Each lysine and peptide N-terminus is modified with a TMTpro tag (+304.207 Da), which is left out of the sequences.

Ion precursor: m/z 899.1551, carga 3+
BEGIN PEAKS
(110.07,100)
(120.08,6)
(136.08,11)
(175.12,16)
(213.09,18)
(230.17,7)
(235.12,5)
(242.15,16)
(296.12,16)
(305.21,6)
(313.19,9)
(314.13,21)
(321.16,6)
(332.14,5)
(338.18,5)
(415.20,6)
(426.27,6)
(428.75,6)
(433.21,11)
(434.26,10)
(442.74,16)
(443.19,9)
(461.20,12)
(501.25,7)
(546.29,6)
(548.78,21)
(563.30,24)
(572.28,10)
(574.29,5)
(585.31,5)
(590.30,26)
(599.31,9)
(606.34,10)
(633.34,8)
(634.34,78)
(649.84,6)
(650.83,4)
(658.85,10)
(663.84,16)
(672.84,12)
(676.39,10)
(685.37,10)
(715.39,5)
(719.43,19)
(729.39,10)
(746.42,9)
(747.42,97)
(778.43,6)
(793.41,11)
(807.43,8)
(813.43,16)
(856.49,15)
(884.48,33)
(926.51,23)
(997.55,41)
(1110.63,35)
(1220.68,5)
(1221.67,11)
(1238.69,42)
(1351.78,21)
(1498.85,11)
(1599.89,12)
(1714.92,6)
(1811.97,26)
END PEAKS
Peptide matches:
1. EEALHPDTFIQLALQLAYYR - 0.99
Modified residues: only the fixed ones; Molecular formula: C119[13C]7H192N28[15N]2O35; Calculated monoisotopic mass: 2694.4342 Da; Precursor mass error: +3.4 ppm; Matched intensity: 89%; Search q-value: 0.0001; From protein: Peroxisomal carnitine O-octanoyltransferase (Crot, Q9DC50); Protein positions: 411-430; Species: Mus musculus; Measured neutral mass: 2694.443 Da; Order not fixed by the main ion series: none
Matched peaks:
BEGIN PEAKS
(110.07,100) <immonium H>
(120.08,6) <immonium F>
(136.08,11) <immonium Y>
(175.12,16) <y1+>
(213.09,18) <int. PD>
(230.17,7) <unassigned>
(235.12,5) <int. HP>
(242.15,16) <int. IQ>
(296.12,16) <int. PDT-H2O>
(305.21,6) <intact tag>
(313.19,9) <int. QLA>
(314.13,21) <int. PDT>
(321.16,6) <y2-NH3+>
(332.14,5) <unassigned>
(338.18,5) <y2+>
(415.20,6) <unassigned>
(426.27,6) <int. IQLA>
(428.75,6) <unassigned>
(433.21,11) <unassigned>
(434.26,10) <b1+>
(442.74,16) <b5++>
(443.19,9) <unassigned>
(461.20,12) <int. PDTF>
(501.25,7) <y3+>
(546.29,6) <unassigned>
(548.78,21) <b7++>
(563.30,24) <b2+>
(572.28,10) <y4+>
(574.29,5) <int. PDTFI>
(585.31,5) <unassigned>
(590.30,26) <b8-H2O++>
(599.31,9) <b8++>
(606.34,10) <a3+>
(633.34,8) <unassigned>
(634.34,78) <b3+>
(649.84,6) <unassigned>
(650.83,4) <unassigned>
(658.85,10) <unassigned>
(663.84,16) <b9-H2O++>
(672.84,12) <b9++>
(676.39,10) <y11++>
(685.37,10) <y5+>
(715.39,5) <unassigned>
(719.43,19) <a4+>
(729.39,10) <b10++>
(746.42,9) <unassigned>
(747.42,97) <b4+>
(778.43,6) <unassigned>
(793.41,11) <b11++>
(807.43,8) <unassigned>
(813.43,16) <y6+>
(856.49,15) <a5+>
(884.48,33) <b5+>
(926.51,23) <y7+>
(997.55,41) <y8+>
(1110.63,35) <y9+>
(1220.68,5) <unassigned>
(1221.67,11) <y10-NH3+>
(1238.69,42) <y10+>
(1351.78,21) <y11+>
(1498.85,11) <y12+>
(1599.89,12) <y13+>
(1714.92,6) <y14+>
(1811.97,26) <y15+>
END PEAKS

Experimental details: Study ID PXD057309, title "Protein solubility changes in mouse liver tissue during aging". Species: Mus musculus. Cleaved with trypsin. Spectra were recorded on Orbitrap Exploris 480 using HCD fragmentation.